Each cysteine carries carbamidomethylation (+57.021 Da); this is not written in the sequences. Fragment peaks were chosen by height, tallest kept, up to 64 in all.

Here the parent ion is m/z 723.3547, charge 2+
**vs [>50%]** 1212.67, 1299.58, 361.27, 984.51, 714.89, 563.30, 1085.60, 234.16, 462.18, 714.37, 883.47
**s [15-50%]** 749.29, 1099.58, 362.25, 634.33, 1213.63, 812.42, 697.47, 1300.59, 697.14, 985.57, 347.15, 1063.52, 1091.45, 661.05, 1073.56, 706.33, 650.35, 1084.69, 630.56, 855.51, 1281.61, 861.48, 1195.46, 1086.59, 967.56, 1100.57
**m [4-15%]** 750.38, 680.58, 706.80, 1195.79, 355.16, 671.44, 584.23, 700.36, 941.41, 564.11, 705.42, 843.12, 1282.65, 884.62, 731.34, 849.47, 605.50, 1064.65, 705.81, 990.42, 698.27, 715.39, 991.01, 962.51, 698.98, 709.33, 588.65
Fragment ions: 234.16 = y2 | 347.15 = y3 | 462.18 = y4 | 563.30 = y5 | 634.33 = y6 | 749.29 = y7 | 1091.45 = y10 | 355.16 = b3 | 584.23 = b5 | 697.47 = b6 | 812.42 = b7 | 883.47 = b8 | 984.51 = b9 | 1099.58 = b10 | 1212.67 = b11 | 1299.58 = b12 | 731.34 = y7-H2O | 967.56 = b9-NH3 | 1281.61 = b12-H2O | 855.51 = a8 | 714.37 = p-H2O^2 | 564.11 = y5 13C | 698.27 = b6 13C | 750.38 = y7 13C | 884.62 = b8 13C | 985.57 = b9 13C | 1100.57 = b10 13C | 1213.63 = b11 13C | 1300.59 = b12 13C
Best hit: QLLDNLDATDLSQ
Probability correct: 99%
PTMs: none | Molecular formula: C60H100N16O25 | Mass error: -6.7 ppm | Matched intensity: 60% | Bonds covered: 9 of 12 | Neutral mass: 1444.695 Da

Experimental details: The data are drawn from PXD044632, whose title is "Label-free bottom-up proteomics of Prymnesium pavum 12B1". The specimen is from Prymnesium parvum. Conditions of this sample: strain: 12B1; material: lyophilized cell pellet; extract: tryptic peptides (urea/SDS lysate). The proteins had been digested by trypsin. Fragmentation by CID; spectra measured on Orbitrap Fusion. Expect fragment mass errors of up to 0.5 m/z.